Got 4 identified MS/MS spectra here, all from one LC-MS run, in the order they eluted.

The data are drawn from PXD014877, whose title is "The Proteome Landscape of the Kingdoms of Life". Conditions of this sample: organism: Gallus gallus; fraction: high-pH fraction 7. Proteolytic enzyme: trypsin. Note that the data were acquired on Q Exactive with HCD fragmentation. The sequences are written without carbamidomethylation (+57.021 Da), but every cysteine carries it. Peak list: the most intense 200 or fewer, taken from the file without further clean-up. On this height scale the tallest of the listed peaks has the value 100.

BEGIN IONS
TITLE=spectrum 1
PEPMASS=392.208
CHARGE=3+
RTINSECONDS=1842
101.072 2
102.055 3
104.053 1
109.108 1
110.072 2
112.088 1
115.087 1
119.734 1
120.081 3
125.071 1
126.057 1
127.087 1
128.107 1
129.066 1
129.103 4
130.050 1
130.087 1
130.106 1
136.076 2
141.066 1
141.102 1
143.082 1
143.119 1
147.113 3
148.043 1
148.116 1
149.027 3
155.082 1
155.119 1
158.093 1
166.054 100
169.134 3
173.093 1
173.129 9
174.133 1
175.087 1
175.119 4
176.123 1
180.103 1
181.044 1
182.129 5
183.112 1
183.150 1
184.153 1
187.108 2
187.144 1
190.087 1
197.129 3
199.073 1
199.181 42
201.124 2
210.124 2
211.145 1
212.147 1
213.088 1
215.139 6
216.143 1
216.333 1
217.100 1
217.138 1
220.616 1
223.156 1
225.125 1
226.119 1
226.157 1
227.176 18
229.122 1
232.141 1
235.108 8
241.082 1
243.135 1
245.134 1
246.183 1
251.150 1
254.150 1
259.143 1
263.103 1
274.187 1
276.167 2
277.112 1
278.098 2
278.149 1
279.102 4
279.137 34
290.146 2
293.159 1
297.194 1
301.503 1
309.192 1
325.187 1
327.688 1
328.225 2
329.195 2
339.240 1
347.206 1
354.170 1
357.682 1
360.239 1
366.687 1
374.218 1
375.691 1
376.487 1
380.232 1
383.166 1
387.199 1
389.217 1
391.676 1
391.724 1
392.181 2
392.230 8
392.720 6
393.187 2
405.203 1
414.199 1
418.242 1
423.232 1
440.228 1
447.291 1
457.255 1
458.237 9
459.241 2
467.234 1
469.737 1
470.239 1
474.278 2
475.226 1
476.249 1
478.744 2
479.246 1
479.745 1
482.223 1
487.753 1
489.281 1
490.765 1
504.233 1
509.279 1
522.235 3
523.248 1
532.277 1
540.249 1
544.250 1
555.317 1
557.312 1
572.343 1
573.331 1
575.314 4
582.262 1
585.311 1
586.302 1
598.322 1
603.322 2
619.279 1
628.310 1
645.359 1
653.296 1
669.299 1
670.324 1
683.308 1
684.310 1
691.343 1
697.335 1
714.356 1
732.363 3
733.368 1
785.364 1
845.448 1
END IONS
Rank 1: TVELEENGRK
Chance of being right: 90%
Cleavages seen: 7 of 9
Order taken from the database: T1-V2, G8-R9
Ions assigned:
| m/z | ion |
|---|---|
| 147.113 | y1 |
| 360.239 | y3 |
| 474.278 | y4 |
| 603.322 | y5 |
| 732.363 | y6 |
| 366.687 | y6 2+ |
| 845.448 | y7 |
| 423.232 | y7 2+ |
| 487.753 | y8 2+ |
| 201.124 | b2 |
| 129.103 | y1-H2O |
| 130.087 | y1-NH3 |
| 457.255 | y4-NH3 |
| 585.311 | y5-H2O |
| 293.159 | y5-H2O 2+ |
| 714.356 | y6-H2O |
| 357.682 | y6-H2O 2+ |
| 478.744 | y8-H2O 2+ |
| 183.112 | b2-H2O |
| 173.129 | a2 |
| 102.055 | immonium E |
| 112.088 | immonium R-NH3 |
| 130.106 | y1-H2O iso1 |
| 148.116 | y1 iso1 |
| 174.133 | a2 iso1 |
| 479.246 | y8-H2O 2+ iso1 |
| 479.745 | y8-H2O 2+ iso2 |
| 733.368 | y6 iso1 |

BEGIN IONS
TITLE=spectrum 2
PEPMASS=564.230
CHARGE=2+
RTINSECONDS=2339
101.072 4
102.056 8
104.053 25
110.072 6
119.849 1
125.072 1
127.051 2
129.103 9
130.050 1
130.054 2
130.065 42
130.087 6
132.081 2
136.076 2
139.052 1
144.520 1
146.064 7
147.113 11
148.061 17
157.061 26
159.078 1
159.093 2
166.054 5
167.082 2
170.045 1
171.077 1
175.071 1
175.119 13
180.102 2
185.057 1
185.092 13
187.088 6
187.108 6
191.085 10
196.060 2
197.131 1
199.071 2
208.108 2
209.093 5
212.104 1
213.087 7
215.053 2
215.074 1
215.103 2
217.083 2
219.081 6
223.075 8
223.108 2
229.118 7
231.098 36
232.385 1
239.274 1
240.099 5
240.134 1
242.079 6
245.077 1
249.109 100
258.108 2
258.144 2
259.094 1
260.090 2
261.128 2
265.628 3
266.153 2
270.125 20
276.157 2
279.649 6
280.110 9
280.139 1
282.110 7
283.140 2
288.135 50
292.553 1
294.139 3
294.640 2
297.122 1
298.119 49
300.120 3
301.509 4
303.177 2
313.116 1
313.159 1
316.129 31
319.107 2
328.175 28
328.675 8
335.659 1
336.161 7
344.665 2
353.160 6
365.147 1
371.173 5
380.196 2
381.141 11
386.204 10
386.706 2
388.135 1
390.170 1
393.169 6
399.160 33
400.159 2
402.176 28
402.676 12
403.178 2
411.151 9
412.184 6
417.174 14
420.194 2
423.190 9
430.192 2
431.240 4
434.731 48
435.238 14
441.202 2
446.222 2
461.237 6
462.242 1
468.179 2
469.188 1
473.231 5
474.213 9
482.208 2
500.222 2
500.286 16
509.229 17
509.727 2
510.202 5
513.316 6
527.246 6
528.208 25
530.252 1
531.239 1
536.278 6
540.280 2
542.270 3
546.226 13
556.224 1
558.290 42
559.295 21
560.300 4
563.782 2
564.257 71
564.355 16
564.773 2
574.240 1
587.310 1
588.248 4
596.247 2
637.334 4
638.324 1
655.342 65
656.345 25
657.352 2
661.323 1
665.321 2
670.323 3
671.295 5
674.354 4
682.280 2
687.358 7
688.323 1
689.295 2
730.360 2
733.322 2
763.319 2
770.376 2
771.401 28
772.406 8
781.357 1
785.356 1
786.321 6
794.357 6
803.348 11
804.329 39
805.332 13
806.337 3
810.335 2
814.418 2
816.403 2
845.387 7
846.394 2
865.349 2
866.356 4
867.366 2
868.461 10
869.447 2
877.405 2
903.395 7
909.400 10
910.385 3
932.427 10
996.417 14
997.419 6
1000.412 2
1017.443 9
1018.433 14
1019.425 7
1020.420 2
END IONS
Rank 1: MSDEEIM(ox)EK
Chance of being right: 90%
Cleavages seen: 8 of 8
Order taken from the database: none
Ions assigned:
| m/z | ion |
|---|---|
| 147.113 | y1 |
| 276.157 | y2 |
| 423.190 | y3 |
| 536.278 | y4 |
| 665.321 | y5 |
| 794.357 | y6 |
| 909.400 | y7 |
| 996.417 | y8 |
| 219.081 | b2 |
| 129.103 | y1-H2O |
| 130.087 | y1-NH3 |
| 258.144 | y2-H2O |
| 730.360 | y6-CH4SO |
| 845.387 | y7-CH4SO |
| 932.427 | y8-CH4SO |
| 191.085 | a2 |
| 102.056 | immonium E |
| 104.053 | immonium M |
| 846.394 | y7-CH4SO iso1 |
| 997.419 | y8 iso1 |

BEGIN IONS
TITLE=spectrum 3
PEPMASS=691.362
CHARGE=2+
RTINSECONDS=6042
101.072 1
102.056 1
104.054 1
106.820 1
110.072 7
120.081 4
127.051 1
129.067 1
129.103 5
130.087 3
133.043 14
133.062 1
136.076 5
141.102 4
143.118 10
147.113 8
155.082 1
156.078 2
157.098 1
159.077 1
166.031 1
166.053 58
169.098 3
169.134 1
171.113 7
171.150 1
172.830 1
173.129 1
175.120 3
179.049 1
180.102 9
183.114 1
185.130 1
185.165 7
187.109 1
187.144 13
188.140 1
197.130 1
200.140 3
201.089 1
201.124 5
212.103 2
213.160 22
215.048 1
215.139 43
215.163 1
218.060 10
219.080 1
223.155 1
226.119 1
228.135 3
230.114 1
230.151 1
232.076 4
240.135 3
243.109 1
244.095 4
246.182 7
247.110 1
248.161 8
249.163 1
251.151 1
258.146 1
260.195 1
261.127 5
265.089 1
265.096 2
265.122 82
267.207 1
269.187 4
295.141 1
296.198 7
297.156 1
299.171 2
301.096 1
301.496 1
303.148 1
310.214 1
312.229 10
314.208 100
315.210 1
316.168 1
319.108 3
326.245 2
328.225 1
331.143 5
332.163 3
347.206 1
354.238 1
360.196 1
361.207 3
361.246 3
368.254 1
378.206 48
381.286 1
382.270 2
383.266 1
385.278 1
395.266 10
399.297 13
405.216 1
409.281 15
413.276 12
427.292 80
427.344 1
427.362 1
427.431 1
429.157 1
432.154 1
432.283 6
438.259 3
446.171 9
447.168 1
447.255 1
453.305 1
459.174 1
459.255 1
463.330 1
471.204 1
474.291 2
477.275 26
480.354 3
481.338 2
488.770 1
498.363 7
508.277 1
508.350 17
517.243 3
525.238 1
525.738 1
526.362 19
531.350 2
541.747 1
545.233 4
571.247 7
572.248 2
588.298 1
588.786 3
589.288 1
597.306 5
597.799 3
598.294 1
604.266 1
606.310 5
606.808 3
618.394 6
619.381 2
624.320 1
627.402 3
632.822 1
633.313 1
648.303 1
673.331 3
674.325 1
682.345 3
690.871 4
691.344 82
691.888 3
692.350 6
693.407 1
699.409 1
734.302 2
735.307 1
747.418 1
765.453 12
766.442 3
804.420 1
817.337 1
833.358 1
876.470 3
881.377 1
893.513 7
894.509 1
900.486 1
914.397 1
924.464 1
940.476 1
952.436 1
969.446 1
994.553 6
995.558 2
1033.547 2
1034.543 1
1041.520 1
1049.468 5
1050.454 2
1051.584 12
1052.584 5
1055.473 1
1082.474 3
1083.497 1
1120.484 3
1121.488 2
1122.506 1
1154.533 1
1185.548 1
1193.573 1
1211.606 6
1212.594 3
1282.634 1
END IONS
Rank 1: VACGTQFSVALTK
Chance of being right: 90%
Cleavages seen: 10 of 12
Order taken from the database: V1-A2, F7-S8
Ions assigned:
| m/z | ion |
|---|---|
| 147.113 | y1 |
| 248.161 | y2 |
| 361.246 | y3 |
| 432.283 | y4 |
| 531.350 | y5 |
| 765.453 | y7 |
| 893.513 | y8 |
| 447.255 | y8 2+ |
| 994.553 | y9 |
| 1051.584 | y10 |
| 1211.606 | y11 |
| 606.310 | y11 2+ |
| 171.113 | b2 |
| 331.143 | b3 |
| 129.103 | y1-H2O |
| 130.087 | y1-NH3 |
| 230.151 | y2-H2O |
| 597.306 | y11-H2O 2+ |
| 597.799 | y11-NH3 2+ |
| 632.822 | y12-H2O 2+ |
| 633.313 | y12-NH3 2+ |
| 471.204 | b5-H2O |
| 833.358 | b8-H2O |
| 143.118 | a2 |
| 303.148 | a3 |
| 101.072 | immonium Q |
| 120.081 | immonium F |
| 133.043 | immonium C(cam) |
| 249.163 | y2 iso1 |
| 606.808 | y11 2+ iso1 |
| 894.509 | y8 iso1 |
| 995.558 | y9 iso1 |
| 1052.584 | y10 iso1 |

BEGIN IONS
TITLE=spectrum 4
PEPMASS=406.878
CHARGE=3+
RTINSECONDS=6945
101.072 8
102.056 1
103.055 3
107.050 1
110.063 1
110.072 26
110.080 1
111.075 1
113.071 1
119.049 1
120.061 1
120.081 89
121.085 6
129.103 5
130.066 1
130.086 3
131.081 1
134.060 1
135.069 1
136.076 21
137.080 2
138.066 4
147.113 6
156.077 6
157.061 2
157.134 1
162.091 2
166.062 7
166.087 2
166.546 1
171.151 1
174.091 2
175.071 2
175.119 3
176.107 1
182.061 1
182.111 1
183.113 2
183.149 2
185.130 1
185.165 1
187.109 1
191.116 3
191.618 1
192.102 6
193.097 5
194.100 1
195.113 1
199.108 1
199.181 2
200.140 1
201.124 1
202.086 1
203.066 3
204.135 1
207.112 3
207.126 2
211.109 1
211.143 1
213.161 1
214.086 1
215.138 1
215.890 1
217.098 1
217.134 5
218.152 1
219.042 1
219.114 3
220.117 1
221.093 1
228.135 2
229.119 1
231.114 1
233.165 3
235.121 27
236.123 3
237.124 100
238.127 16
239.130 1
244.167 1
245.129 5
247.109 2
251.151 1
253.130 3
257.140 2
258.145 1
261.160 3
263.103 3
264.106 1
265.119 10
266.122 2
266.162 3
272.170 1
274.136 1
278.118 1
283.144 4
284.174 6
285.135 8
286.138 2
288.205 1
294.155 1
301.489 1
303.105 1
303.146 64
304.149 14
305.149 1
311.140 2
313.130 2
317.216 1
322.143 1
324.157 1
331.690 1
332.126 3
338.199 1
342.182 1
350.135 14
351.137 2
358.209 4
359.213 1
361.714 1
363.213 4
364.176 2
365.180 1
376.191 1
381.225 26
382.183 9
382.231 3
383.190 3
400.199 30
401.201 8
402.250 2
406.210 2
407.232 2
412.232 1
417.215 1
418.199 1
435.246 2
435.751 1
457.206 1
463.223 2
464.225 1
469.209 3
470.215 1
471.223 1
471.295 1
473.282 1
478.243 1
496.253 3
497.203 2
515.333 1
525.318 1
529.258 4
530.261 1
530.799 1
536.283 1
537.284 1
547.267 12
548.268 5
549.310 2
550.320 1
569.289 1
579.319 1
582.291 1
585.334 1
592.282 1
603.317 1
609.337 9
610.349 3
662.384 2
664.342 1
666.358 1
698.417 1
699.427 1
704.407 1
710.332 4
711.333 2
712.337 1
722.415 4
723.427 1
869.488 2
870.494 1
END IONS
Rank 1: FSDFLLDPHK
Chance of being right: 99%
Cleavages seen: 8 of 9
Order taken from the database: S2-D3
Ions assigned:
| m/z | ion |
|---|---|
| 147.113 | y1 |
| 284.174 | y2 |
| 381.225 | y3 |
| 191.116 | y3 2+ |
| 496.253 | y4 |
| 609.337 | y5 |
| 722.415 | y6 |
| 361.714 | y6 2+ |
| 869.488 | y7 |
| 435.246 | y7 2+ |
| 536.283 | y9 2+ |
| 350.135 | b3 |
| 497.203 | b4 |
| 129.103 | y1-H2O |
| 130.086 | y1-NH3 |
| 266.162 | y2-H2O |
| 363.213 | y3-H2O |
| 478.243 | y4-H2O |
| 704.407 | y6-H2O |
| 217.098 | b2-H2O |
| 332.126 | b3-H2O |
| 592.282 | b5-H2O |
| 207.112 | a2 |
| 322.143 | a3 |
| 469.209 | a4 |
| 463.223 | int. SDFL |
| 110.072 | immonium H |
| 120.081 | immonium F |
| 111.075 | immonium H iso1 |
| 121.085 | immonium F iso1 |
| 191.618 | y3 2+ iso1 |
| 351.137 | b3 iso1 |
| 382.231 | y3 iso1 |
| 435.751 | y7 2+ iso1 |
| 464.225 | int. SDFL iso1 |
| 470.215 | a4 iso1 |
| 870.494 | y7 iso1 |